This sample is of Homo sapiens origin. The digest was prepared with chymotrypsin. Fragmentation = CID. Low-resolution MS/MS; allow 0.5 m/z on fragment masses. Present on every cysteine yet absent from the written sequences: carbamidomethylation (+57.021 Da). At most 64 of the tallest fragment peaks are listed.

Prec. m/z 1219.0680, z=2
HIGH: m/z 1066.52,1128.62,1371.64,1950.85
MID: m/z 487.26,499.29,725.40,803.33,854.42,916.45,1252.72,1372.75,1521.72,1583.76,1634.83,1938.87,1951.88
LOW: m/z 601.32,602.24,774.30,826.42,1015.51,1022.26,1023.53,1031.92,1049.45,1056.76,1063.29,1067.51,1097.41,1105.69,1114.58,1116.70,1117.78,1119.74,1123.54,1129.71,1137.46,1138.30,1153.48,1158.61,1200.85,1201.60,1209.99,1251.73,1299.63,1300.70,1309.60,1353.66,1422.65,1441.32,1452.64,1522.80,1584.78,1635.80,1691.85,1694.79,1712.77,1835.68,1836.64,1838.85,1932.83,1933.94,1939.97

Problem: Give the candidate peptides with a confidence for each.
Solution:
  LNRDPEEPDGGELVLGGSDPAHY, firm

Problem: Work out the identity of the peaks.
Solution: y4 = 487.26 | b4 = 499.29 | y5 = 602.24 | b6 = 725.40 | y8 = 803.33 | a7 = 826.42 | b7 = 854.42 | y9 = 916.45 | y10 = 1015.51 | b9-NH3 = 1049.45 | b9 = 1066.52 | b9 isotope = 1067.51 | y21^2+ = 1105.69 | b22-H2O^2+ = 1119.74 | b10 = 1123.54 | y11 = 1128.62 | y11 isotope = 1129.71 | p-H2O^2+ = 1209.99 | b12 = 1309.60 | y14-H2O = 1353.66 | y14 = 1371.64 | y14 isotope = 1372.75 | b13 = 1422.65 | b14 = 1521.72 | b14 isotope = 1522.80 | y16 = 1583.76 | y16 isotope = 1584.78 | b15 = 1634.83 | b15 isotope = 1635.80 | b16 = 1691.85 | y17-H2O = 1694.79 | y17 = 1712.77 | b19-H2O = 1932.83 | y19 = 1938.87 | y19 isotope = 1939.97 | b19 = 1950.85 | b19 isotope = 1951.88